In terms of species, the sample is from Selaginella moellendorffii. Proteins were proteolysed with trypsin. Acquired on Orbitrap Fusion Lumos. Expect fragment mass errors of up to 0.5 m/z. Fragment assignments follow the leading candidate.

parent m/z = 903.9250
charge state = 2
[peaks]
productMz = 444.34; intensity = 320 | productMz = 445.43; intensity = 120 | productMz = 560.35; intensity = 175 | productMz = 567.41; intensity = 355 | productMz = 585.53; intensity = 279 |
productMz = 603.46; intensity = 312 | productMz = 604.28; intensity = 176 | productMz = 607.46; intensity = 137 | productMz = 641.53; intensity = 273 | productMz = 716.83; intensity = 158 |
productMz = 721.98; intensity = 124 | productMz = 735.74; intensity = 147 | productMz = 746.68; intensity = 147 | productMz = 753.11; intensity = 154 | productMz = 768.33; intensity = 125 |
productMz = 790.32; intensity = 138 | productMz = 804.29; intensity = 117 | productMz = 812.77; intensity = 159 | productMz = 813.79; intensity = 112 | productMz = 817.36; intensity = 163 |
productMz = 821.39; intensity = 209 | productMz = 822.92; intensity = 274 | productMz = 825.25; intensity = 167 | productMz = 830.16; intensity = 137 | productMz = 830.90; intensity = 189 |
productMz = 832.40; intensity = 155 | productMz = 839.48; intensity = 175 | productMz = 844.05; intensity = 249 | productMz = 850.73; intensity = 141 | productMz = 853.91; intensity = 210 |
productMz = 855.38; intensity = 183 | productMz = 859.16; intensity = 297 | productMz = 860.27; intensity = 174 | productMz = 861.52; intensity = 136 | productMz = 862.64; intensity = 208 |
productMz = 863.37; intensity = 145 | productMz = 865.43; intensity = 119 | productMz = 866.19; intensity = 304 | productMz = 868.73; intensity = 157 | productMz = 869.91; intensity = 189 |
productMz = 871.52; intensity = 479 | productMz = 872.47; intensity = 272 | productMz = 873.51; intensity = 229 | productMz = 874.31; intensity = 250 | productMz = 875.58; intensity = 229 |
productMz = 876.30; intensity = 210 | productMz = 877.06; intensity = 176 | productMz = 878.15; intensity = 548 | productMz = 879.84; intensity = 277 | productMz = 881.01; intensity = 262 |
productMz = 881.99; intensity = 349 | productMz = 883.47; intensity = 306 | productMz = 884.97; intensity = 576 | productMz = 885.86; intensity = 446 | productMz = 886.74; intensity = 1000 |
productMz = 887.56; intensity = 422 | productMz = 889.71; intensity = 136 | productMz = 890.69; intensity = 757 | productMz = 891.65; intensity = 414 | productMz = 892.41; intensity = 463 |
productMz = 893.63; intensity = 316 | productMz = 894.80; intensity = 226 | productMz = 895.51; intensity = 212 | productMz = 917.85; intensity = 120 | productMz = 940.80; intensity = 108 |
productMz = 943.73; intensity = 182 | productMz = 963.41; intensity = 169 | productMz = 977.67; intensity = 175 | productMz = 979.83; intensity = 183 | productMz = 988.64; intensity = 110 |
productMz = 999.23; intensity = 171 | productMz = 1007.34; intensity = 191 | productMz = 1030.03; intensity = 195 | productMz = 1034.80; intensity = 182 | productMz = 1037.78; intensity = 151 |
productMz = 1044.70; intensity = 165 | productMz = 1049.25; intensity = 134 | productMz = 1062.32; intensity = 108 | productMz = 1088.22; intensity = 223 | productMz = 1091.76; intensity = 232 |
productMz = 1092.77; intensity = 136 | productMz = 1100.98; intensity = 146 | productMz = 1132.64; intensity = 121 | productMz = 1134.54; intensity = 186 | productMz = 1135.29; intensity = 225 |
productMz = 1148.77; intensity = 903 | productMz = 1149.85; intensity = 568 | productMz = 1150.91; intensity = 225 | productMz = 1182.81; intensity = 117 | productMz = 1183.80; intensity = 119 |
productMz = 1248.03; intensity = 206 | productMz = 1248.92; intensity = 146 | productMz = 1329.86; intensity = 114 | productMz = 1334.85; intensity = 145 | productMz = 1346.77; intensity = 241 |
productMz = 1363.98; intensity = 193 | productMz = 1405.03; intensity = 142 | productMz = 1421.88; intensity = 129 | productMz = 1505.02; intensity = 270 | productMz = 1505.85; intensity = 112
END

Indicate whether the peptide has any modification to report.
None.

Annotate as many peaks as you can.
y4 444.34; y5 607.46; y7 890.69; y8 977.67; y9 1034.80; y10 1091.76; y11 1148.77; y13 1334.85; y14 1421.88; y16++ 825.25; b6 560.35; b14 1363.98; b7-H2O 641.53; b13-H2O 1182.81; b13-NH3 1183.80; b14-NH3 1346.77; y7 isotope 891.65; y10 isotope 1092.77; y11 isotope 1149.85

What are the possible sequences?
  TGRASSVGGGSPWYGPDR - highly likely

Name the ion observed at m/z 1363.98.
m/z 1363.98 is labelled b14, which refers to the first 14 residues (TGRASSVGGGSPWY), charge 1+.

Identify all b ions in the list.
b6 and b14.

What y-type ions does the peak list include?
y4, y5, y7, y8, y9, y10, y11, y13, y14 and y16.

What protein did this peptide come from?
Chlorophyll a-b binding protein, chloroplastic (Lhcb1-1, D8R757), residues 35 to 52.